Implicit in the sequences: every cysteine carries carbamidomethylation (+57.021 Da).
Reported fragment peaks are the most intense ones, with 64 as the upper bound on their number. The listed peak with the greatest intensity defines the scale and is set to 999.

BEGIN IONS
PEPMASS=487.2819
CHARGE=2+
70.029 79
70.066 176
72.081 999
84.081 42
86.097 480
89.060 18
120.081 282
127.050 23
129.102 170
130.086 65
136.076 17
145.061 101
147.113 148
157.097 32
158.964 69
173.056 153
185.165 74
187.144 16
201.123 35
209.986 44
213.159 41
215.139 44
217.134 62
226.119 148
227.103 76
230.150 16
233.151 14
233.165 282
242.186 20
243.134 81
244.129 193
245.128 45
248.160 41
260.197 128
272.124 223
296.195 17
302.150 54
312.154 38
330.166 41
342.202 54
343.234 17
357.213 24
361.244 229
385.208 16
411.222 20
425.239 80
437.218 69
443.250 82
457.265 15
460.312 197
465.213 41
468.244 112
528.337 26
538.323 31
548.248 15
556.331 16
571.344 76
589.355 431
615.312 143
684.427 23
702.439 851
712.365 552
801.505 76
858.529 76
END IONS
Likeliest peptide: N[+0.9840]GVLEVTLK
Confidence: secure, 99%
Lower-ranked matches: none close
Modified residues: deamidation on N1
Formula: C43H76N10O15
Calculated mass: 972.5492 Da
Precursor mass error: +0.1 ppm
Matched intensity: 67%
Protein: Heat shock protein Hsp20 (hsp20-4, A0A060HNB5)
Species: Nitrososphaera viennensis
Precursor neutral mass: 972.549 Da
Labelled peaks:
* 72.08 = imm V
* 702.44 = y6
* 86.10 = imm L/I
* 589.36 = y5
* 361.24 = y3
* 272.12 = b3
* 460.31 = y4
* 244.13 = a3
* 129.10 = y1-18
* 173.06 = b2
* 147.11 = y1
* 260.20 = y2
* 145.06 = a2
* 443.25 = internal-LEVT
* 243.13 = internal-LE
* 571.34 = y5-18
* 858.53 = y8
* 801.51 = y7
* 185.17 = internal-VL-28
* 130.09 = y1-17
* 342.20 = internal-VLE
* 215.14 = internal-TL
* 84.08 = imm K-17
* 330.17 = internal-EVT
* 213.16 = internal-VL
* 312.15 = internal-EVT-18
* 201.12 = internal-VT
* 157.10 = internal-GV
* 357.21 = a4
* 684.43 = y6-18
* 242.19 = y2-18
* 343.23 = y3-18
* 187.14 = internal-TL-28
* 385.21 = b4

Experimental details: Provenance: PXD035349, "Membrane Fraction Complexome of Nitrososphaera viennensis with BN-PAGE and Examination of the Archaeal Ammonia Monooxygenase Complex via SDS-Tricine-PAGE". In terms of species, the sample is from Nitrososphaera viennensis EN76. The study characterises the membrane protein complexes of the ammonia-oxidizing archaeon Nitrososphaera viennensis to determine the subunit composition of the ammonia monooxygenase (AMO) complex. Membrane proteins from bioreactor-grown cells were separated by blue native PAGE, and gel bands were analysed by proteomics. The main AMO band was further resolved by SDS-Tricine-PAGE, and an AmoC band was digested with trypsin, chymotrypsin or GluC to distinguish AmoC homologs. Recorded for this sample: strain: EN76; material: membrane fraction; medium: freshwater medium with ammonium chloride and pyruvate; setting: continuous bioreactor culture; extract: n-dodecyl-beta-D-maltoside solubilised membrane proteins, gel bands. Proteolysis: trypsin. Recorded on Q Exactive HF. Fragment peaks have been charge-reduced to 1+ wherever their charge could be determined.